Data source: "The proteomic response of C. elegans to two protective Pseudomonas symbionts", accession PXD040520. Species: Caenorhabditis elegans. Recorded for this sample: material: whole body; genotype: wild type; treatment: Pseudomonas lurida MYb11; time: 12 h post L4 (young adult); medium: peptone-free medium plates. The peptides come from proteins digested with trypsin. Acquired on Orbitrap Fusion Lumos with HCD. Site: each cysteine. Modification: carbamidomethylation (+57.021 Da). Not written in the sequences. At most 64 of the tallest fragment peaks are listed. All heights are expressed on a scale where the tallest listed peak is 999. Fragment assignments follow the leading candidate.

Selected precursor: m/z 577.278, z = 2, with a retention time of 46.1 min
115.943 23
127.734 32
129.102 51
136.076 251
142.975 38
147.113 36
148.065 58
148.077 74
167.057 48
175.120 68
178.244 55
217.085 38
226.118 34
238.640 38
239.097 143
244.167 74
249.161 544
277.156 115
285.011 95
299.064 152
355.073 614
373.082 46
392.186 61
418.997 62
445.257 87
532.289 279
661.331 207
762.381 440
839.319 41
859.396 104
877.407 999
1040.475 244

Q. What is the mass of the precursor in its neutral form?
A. M = (m/z − 1.00728) × 2 = 1152.541 Da.

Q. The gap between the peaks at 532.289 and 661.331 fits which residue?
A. Observed difference: 129.042. Matching residue: glutamate (E). Residue mass: 129.043.

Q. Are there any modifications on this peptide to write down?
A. No, none to report.

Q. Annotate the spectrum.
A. {"y1": 175.12, "y4": 445.26, "y5": 532.29, "y6": 661.33, "y7": 762.38, "y8": 877.41, "y9": 1040.48, "b2": 277.16, "b3": 392.19, "y8-18": 859.40, "a2": 249.16, "DT internal": 217.09, "imm(Y)": 136.08}

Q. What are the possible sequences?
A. LYDTESGNVR
Chance of being right: 0.99

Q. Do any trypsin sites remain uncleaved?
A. There are none.

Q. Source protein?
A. Iron-sulfur clusters transporter ABCB7, mitochondrial (abtm-1, G4SRS5), residues 484 to 493 (other genes whose proteins hold it: 1).

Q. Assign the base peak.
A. Peak at m/z 877.407, assigned y8: the last 8 residues (DTESGNVR), charge 1+.

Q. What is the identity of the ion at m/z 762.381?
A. It is y7 at m/z 762.381: the last 7 residues (TESGNVR), charge 1+.